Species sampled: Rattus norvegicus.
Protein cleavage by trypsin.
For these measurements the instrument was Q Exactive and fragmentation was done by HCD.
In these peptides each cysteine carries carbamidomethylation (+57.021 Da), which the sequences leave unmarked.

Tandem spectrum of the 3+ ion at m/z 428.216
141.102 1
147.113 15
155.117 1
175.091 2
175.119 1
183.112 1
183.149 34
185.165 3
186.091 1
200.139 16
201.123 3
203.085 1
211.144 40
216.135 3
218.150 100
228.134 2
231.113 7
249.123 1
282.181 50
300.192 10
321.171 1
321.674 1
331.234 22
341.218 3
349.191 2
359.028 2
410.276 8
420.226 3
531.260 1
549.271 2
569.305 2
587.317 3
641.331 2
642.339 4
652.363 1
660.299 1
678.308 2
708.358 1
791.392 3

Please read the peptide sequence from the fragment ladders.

The neutral mass is 1281.626 Da for the 3+ precursor at m/z 428.216.

y ions, from the C-terminus, starting at water plus a proton (19.018):
y1 147.113: +128.095 = K
y2 218.150: +71.037 = A
y3 349.191: +131.041 = M
y4 420.226: +71.035 = A
y5 549.271: +129.045 = E
y6 678.308: +129.037 = E
y7 791.392: +113.084 = L/I
Taking the last y ion from MH+ leaves 491.24 = a gap (residues unknown)

Sequence with mass gaps: {491.24}LEEAMAK. Each L may be isoleucine.

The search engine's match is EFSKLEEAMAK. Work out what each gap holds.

491.24 = EFSK (calculated 491.238)
Its calculated mass is 1281.627 Da, and the precursor gives 1281.626.

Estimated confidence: secure
Assigned peaks: {"147.113": "y1", "200.139": "y2-H2O", "201.123": "y2-NH3", "218.150": "y2", "249.123": "a2", "349.191": "y3", "420.226": "y4", "531.260": "y5-H2O", "549.271": "y5", "587.317": "b5-H2O", "660.299": "y6-H2O", "678.308": "y6", "791.392": "y7"}